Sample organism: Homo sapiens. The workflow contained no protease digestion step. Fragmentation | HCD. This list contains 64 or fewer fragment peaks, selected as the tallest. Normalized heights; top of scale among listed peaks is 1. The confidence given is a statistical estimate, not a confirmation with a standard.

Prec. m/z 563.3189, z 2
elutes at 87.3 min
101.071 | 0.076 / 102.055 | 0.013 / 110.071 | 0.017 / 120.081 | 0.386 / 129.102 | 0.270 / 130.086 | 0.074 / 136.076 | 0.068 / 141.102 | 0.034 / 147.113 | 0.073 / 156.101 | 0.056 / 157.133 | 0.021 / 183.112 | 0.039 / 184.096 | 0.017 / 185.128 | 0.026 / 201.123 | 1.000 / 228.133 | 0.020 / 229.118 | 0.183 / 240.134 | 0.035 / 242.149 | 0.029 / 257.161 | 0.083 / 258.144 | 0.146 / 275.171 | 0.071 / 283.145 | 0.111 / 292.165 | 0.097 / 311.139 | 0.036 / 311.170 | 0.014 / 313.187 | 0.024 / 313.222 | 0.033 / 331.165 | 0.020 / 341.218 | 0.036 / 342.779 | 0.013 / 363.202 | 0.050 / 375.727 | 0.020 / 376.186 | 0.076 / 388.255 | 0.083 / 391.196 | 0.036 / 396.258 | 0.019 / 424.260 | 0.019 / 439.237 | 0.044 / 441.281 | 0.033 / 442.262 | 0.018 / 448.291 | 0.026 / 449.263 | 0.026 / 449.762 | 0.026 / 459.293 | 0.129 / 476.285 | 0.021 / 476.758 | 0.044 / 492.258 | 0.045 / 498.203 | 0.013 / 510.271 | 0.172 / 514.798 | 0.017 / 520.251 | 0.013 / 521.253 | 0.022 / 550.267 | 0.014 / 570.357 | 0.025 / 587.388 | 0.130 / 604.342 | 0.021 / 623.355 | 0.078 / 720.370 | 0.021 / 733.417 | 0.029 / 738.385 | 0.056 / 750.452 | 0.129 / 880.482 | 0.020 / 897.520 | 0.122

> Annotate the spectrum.
y1 147.113 | y2 275.171 | y3 388.255 | y4 459.293 | y5 587.388 | y6 750.452 | y6 2+ 375.727 | y7 897.520 | y7 2+ 449.263 | b2 229.118 | b3 376.186 | b6 738.385 | y1-H2O 129.102 | y1-NH3 130.086 | y2-H2O 257.161 | y2-NH3 258.144 | y4-H2O 441.281 | y4-NH3 442.262 | y5-NH3 570.357 | b6-H2O 720.370 | a2 201.123 | internal AI-CO 157.133 | internal AI 185.128 | internal IQ 242.149 | internal FY-CO 283.145 | internal YK 292.165 | internal FY 311.139 | internal AIQ 313.187 | internal KAI 313.222 | internal YKA 363.202 | internal FYK 439.237 | internal YKAI 476.285 | internal FYKA 510.271 | imm. Q 101.071 | imm. F 120.081 | imm. Y 136.076 | y7 2+ isotope 449.762

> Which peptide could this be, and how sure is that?
DIFYKAIQK
Confidence: 99%
Alternatives: nothing close

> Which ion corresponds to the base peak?
What appears at m/z 201.123 is a2, namely the first 2 residues (DI), charge 1+, minus CO.

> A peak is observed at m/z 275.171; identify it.
The peak at m/z 275.171 comes from y2, that is, the last 2 residues (QK), charge 1+.

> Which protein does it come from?
Lanosterol 14-alpha demethylase (CYP51A1, Q16850), residues 268 to 276.